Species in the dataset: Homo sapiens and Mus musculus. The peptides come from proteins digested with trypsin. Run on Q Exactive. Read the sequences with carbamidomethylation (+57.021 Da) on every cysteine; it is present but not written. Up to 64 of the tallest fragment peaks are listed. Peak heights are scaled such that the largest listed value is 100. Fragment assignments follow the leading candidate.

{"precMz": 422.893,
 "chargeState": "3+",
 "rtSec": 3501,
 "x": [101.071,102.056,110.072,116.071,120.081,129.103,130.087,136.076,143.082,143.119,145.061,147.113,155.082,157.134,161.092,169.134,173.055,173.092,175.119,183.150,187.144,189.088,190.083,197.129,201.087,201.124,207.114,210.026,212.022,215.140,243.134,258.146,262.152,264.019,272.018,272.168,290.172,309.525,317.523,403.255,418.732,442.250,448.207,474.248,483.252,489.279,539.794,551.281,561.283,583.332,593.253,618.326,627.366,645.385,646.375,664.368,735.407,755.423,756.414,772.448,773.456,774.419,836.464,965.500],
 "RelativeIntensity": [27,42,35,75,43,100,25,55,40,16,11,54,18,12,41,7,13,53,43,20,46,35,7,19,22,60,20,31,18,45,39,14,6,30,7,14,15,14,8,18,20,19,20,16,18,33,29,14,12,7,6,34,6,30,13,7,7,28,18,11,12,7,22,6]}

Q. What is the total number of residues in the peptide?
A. 11 residues.

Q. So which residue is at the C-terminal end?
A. Lysine (K)

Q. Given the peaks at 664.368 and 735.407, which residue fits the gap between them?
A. A difference of 71.039 is observed; it matches alanine (A), residue mass 71.037.

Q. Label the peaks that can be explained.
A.
129.10,y1-H2O
147.11,y1
102.06,imm(E)
161.09,a2
189.09,b2
539.79,y9++
130.09,y1-NH3
836.46,y7
418.73,y7++
483.25,y8++
474.25,y8-H2O++
258.15,y2-H2O
551.28,y4
735.41,y6
664.37,y5
965.50,y8

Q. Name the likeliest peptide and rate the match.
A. STIETALKM[+15.9949]EK
Estimated probability: 0.99

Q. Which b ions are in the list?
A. b2.